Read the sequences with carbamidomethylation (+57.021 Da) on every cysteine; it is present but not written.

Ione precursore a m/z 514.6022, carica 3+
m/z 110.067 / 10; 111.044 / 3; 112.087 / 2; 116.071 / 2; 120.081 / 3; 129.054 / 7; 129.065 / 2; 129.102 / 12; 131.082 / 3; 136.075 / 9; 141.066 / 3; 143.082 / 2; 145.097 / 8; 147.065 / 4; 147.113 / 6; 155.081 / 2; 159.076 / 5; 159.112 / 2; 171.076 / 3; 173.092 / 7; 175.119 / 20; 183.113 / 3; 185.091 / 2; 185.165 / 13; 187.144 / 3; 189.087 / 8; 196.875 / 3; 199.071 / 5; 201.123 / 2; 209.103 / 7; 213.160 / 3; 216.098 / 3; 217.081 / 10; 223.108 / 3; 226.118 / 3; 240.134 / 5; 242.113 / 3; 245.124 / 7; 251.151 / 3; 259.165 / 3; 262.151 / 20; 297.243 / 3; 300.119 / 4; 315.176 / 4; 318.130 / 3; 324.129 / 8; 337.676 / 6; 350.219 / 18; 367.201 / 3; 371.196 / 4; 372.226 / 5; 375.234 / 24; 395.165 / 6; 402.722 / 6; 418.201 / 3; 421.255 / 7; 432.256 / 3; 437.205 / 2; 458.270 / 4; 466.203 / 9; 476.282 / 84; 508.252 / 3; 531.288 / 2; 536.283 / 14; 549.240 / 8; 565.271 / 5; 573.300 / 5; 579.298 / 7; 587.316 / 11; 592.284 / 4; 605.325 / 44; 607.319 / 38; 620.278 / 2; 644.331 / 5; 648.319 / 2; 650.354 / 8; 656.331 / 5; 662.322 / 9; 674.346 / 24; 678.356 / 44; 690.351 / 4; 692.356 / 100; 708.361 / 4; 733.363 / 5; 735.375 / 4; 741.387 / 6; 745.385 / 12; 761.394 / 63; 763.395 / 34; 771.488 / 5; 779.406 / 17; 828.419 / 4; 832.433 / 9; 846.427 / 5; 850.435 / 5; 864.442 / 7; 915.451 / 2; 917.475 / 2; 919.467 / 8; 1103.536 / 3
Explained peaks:
  112.087 R-NH3 immonium
  131.082 internal AS-CO
  141.066 internal AS-H2O
  143.082 internal AA
  145.097 internal AT-CO
  155.081 internal AT-H2O
  159.076 internal AS
  173.092 internal AT
  175.119 y1
  183.113 internal LS-H2O
  185.165 a2
  189.087 internal SE-CO
  199.071 internal SE-H2O
  201.123 internal LS
  209.103 internal HA
  213.160 b2
  217.081 internal SE
  245.124 y2-NH3
  251.151 internal IH
  262.151 y2
  300.119 internal SET-H2O
  318.130 internal SET
  324.129 internal HAD
  337.676 y6-H2O²⁺
  350.219 b3
  375.234 y3
  395.165 internal HADA
  421.255 b4
  458.270 y4-H2O
  476.282 y4
  536.283 b5
  587.316 y5-H2O
  605.325 y5
  607.319 b6
  674.346 y6-H2O
  678.356 b7
  692.356 y6
  745.385 y7-H2O
  761.394 b8-H2O
  763.395 y7
  779.406 b8
  832.433 b9-H2O
  846.427 y8-H2O
  850.435 b9
  864.442 y8
  917.475 y9-H2O
  919.467 b10-H2O
  1103.536 y11-H2O
Peptide candidates:
- VIHADAATASETLSR, probability 99%
Modifications: none; Calculated monoisotopic mass: 1540.7845 Da; Backbone bonds with an ion: 13 of 14; Order not shown by the fragments: V1-I2

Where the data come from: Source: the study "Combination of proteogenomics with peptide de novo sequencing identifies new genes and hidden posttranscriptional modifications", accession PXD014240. The sample was sourced from Sordaria macrospora. Conditions of this sample: strain: R19027 (wild type); genotype: wild type; genome: PRJNA391581; material: mycelium; time: 7 days; medium: BMM liquid medium; method: trypsin digestion, pH 8. Protease used: trypsin.